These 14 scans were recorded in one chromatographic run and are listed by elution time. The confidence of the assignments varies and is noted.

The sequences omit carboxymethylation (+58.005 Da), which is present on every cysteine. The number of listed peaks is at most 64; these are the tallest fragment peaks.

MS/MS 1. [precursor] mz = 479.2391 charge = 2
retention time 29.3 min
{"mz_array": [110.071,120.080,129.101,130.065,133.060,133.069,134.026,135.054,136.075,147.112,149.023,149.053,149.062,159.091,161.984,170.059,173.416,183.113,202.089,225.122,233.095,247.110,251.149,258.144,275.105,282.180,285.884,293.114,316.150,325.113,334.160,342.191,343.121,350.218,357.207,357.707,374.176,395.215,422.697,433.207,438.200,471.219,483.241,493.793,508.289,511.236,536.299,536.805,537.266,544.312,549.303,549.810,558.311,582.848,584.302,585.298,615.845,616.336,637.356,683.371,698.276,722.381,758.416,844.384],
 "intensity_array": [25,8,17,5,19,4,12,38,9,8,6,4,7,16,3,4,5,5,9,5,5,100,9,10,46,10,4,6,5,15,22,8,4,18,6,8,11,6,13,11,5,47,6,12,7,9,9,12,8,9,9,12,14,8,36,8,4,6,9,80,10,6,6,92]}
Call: not identified
Observed mass: 956.464 Da

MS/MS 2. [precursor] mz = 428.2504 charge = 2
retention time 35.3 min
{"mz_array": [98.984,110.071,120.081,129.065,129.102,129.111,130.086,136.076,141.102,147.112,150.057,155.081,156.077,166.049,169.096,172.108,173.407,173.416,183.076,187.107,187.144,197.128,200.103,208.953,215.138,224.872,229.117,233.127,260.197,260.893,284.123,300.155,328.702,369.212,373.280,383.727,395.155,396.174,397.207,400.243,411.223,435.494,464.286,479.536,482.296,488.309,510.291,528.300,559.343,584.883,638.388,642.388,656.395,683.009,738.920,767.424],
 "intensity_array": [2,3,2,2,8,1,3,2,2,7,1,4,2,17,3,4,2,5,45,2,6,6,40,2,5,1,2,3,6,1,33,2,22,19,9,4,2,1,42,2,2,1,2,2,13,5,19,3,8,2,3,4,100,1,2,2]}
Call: AQAPDILK
Est. probability: 70%
Other contenders: AQPADILK (prob. 10%); something unlisted (prob. 20%)
The order of two neighbouring residues is in doubt.
Observed mass: 854.486 Da
Fragment annotation, assuming the first:
- y1-H2O, 129.102
- y1-NH3, 130.086
- int. AP-CO, 141.102
- y1, 147.112
- int. AP, 169.096
- a2, 172.108
- b2-NH3, 183.076
- b2, 200.103
- int. DI, 229.117
- y2, 260.197
- int. APD, 284.123
- y6++, 328.702
- y3, 373.280
- y7-H2O++, 383.727
- int. APDI, 397.207
- y4, 488.309
- y6-H2O, 638.388
- y6, 656.395
- y7-NH3, 767.424

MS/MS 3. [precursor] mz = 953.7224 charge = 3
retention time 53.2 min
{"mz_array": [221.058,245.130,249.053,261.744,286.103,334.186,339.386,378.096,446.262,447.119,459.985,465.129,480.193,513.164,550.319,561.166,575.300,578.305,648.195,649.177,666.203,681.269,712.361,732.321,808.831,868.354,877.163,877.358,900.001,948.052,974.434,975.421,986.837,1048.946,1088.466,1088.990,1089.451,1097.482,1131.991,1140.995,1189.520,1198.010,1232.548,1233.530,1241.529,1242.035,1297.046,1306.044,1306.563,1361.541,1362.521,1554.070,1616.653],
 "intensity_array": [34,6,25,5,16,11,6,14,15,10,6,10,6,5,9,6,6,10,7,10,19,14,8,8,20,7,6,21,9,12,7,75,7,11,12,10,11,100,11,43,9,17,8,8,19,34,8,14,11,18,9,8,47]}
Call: SCESNSPFPVHPGTPECCTHEGLEK
Est. probability: 99%
Other contenders: none found
Intensity explained: 81% | Observed mass: 2858.145 Da
Fragment annotation:
- a2, 221.058
- int. PF, 245.130
- b2, 249.053
- int. PVH, 334.186
- b3, 378.096
- y4, 446.262
- b4-H2O, 447.119
- b4, 465.129
- b5-H2O, 561.166
- y5, 575.300
- int. PFPVH, 578.305
- b6-H2O, 648.195
- b6-NH3, 649.177
- b6, 666.203
- y11++, 681.269
- y6, 712.361
- y14++, 808.831
- y15-H2O++, 868.354
- y15++, 877.358
- p-NH3+++, 948.052
- y8, 974.434
- y17++, 975.421
- y18++, 1048.946
- y19-H2O++, 1088.466
- y19++, 1097.482
- y20-H2O++, 1131.991
- y20++, 1140.995
- y21++, 1198.010
- y22++, 1241.529
- y22++ iso1, 1242.035
- y23-H2O++, 1297.046
- y23++, 1306.044
- y11, 1361.541
- y14, 1616.653

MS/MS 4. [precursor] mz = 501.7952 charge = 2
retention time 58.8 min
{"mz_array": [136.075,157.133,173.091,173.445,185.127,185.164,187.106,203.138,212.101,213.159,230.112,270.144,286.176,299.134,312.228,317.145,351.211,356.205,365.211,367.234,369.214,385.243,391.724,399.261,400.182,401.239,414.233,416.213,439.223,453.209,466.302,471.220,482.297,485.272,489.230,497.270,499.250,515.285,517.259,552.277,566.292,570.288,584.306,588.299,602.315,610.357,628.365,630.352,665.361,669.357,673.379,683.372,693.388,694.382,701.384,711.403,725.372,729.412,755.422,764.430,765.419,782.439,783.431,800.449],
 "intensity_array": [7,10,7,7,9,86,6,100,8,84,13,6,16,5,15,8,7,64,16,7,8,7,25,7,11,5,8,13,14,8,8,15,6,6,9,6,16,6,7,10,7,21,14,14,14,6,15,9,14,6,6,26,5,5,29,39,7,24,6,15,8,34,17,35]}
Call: LVVSTQTALA
Est. probability: 85%
Other contenders: something unlisted (prob. 15%)
Intensity explained: 52% | Observed mass: 1001.576 Da
Fragment annotation:
- int. TA, 173.091
- y2-H2O, 185.127
- a2, 185.164
- int. VS, 187.106
- y2, 203.138
- int. TQ-H2O, 212.101
- b2, 213.159
- int. TQ, 230.112
- int. VVS, 286.176
- int. STQ-H2O, 299.134
- b3, 312.228
- int. STQ, 317.145
- b4, 399.261
- int. QTAL, 414.233
- int. VSTQ, 416.213
- b5-H2O, 482.297
- y5-H2O, 485.272
- b6-H2O, 610.357
- b6, 628.365
- b7-H2O, 711.403
- b7, 729.412
- b8-H2O, 782.439
- b8, 800.449

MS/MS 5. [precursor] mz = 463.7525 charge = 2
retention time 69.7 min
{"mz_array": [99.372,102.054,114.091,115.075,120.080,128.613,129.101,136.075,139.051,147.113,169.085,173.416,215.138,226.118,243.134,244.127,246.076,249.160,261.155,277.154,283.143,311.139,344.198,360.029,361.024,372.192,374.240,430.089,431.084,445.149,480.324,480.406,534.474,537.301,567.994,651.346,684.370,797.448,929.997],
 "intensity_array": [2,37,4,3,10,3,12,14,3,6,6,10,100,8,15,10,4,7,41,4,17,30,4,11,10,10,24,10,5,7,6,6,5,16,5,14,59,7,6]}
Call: LEYFINK
Est. probability: 40%
Other contenders: something unlisted (prob. 60%)
Observed mass: 925.490 Da
Fragment annotation:
- E immonium, 102.054
- F immonium, 120.080
- y1-H2O, 129.101
- Y immonium, 136.075
- y1, 147.113
- a2, 215.138
- b2, 243.134
- y2-NH3, 244.127
- y2, 261.155
- int. YF-CO, 283.143
- int. YF, 311.139
- y3, 374.240
- y5, 684.370

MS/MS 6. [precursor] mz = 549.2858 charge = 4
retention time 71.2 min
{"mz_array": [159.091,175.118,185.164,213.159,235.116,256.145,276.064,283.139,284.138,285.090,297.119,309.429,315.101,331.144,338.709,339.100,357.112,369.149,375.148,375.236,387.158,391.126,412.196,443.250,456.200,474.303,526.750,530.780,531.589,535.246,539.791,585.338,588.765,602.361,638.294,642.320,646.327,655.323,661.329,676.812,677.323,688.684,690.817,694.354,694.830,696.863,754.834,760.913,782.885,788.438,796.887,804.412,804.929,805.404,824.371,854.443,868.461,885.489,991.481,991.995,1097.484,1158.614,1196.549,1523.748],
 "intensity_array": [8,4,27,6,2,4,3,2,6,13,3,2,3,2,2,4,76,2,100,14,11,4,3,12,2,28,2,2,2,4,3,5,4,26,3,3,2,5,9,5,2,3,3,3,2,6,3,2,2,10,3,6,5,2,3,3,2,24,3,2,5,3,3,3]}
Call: no peptide assigned
Observed mass: 2193.114 Da

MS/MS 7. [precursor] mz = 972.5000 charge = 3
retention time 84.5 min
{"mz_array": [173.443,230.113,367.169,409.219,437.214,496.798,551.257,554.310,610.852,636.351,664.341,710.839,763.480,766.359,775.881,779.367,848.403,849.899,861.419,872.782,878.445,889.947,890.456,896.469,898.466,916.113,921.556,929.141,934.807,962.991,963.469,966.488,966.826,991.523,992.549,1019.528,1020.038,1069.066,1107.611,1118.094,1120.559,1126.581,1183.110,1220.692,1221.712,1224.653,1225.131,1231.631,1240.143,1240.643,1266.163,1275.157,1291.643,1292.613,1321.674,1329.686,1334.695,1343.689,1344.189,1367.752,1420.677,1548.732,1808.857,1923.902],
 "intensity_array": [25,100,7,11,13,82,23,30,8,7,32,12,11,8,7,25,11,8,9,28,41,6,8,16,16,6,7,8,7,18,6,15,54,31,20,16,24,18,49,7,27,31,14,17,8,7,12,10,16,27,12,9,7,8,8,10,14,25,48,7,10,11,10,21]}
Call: unidentified
Observed mass: 2914.478 Da

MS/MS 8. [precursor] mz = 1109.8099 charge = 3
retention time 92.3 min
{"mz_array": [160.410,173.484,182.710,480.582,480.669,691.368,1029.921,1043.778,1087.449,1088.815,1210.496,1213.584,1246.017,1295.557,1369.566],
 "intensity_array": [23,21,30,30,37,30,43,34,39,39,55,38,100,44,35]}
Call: TVM(ox)ENFVAFVDKCCAADDKEACFAVEGPK
Est. probability: 60%
Other contenders: something unlisted (prob. 40%)
Observed mass: 3326.408 Da
Fragment annotation:
- y18++, 1029.921
- y19++, 1087.449
- b21++, 1210.496
- y22++, 1246.017
- y23++, 1295.557

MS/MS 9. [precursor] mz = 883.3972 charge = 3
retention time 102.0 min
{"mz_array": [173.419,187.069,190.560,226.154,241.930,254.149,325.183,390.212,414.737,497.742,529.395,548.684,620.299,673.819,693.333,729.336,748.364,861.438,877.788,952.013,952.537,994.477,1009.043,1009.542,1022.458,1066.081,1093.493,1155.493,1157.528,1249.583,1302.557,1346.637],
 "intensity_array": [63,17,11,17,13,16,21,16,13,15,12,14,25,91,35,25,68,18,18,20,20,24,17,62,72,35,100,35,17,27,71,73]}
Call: no reliable match
Observed mass: 2647.170 Da

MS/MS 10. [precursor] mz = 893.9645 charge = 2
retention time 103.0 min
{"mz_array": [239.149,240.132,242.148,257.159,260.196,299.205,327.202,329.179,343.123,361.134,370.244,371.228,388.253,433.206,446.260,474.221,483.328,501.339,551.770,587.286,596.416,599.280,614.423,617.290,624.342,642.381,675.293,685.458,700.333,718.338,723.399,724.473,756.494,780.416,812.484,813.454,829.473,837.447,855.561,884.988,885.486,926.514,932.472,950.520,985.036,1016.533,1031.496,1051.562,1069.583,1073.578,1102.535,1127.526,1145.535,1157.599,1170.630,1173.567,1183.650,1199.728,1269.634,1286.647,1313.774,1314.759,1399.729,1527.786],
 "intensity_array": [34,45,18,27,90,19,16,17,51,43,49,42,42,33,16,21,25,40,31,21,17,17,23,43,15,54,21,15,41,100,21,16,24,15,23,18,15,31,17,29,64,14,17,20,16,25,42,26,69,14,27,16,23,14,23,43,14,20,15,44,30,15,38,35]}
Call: no reliable match
Observed mass: 1785.914 Da

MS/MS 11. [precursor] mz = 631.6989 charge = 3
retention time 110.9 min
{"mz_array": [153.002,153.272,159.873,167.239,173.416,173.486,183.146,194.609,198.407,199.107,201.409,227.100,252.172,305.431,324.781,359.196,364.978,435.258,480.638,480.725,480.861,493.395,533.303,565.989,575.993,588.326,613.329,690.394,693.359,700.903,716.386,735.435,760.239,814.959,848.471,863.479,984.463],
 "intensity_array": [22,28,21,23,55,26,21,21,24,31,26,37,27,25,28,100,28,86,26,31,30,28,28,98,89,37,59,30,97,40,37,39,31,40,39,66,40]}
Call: not identified
Observed mass: 1892.075 Da

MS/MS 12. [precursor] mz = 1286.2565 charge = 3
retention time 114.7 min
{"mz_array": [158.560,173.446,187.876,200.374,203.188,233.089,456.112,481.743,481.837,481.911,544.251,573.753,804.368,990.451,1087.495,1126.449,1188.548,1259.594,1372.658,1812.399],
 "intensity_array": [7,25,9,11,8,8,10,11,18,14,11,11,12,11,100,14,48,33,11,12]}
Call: LEEGTYSCLATNELGSAESSVDVALATPGEGGEDTLGR
Est. probability: 60%
Other contenders: something unlisted (prob. 40%)
Observed mass: 3855.748 Da
Fragment annotation:
- y11++, 544.251
- y10, 990.451
- y11, 1087.495
- y12, 1188.548
- y13, 1259.594
- y14, 1372.658

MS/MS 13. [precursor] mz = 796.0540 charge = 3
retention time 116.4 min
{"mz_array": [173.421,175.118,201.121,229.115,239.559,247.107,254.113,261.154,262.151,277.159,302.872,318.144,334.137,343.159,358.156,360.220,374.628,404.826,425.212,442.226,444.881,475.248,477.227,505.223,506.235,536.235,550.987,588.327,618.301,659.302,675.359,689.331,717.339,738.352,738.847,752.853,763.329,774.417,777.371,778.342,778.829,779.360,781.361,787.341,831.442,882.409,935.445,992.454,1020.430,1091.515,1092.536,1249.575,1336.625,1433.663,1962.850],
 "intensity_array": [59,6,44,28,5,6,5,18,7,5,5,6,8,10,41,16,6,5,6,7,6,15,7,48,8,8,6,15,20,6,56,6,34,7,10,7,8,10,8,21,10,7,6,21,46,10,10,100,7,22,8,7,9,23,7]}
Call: DIEFIYTAPSSAVCGVSLDVGGK
Est. probability: 99%
Other contenders: none found
Intensity explained: 67% | Observed mass: 2385.140 Da
Fragment annotation:
- a2, 201.121
- b2, 229.115
- y3, 261.154
- int. APSS, 343.159
- b3, 358.156
- y4, 360.220
- int. PSSAV, 442.226
- y5, 475.248
- a4, 477.227
- b4, 505.223
- y6, 588.327
- b5, 618.301
- y7, 675.359
- y15++, 717.339
- y16++, 752.853
- y8, 774.417
- b6, 781.361
- y9, 831.442
- b7, 882.409
- b8-H2O, 935.445
- y10, 992.454
- y11, 1091.515
- y14, 1336.625
- y15, 1433.663

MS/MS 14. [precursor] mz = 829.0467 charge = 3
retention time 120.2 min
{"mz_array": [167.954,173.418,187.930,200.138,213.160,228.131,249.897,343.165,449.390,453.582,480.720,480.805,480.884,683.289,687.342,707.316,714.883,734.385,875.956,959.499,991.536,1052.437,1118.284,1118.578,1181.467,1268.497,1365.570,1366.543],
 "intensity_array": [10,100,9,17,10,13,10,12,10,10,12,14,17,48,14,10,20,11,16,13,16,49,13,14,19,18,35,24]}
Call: LVFQQFDLEPSEGCFYDYVK
Est. probability: 90%
Other contenders: none found
Intensity explained: 37% | Observed mass: 2484.118 Da
Fragment annotation:
- b2, 213.160
- y11++, 683.289
- y5, 687.342
- b8, 991.536
- y8, 1052.437
- y9, 1181.467
- y10, 1268.497
- y11, 1365.570

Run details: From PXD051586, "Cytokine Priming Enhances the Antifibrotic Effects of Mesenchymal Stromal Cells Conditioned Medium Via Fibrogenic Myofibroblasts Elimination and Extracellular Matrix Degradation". Sample organism: Homo sapiens. Conditions of this sample: strain: adipose-derived mesenchymal stromal cells; material: conditioned medium; treatment: none (resting); extract: proteins retained on 3 kDa filter. Cleaved with trypsin. Measured on Orbitrap Fusion.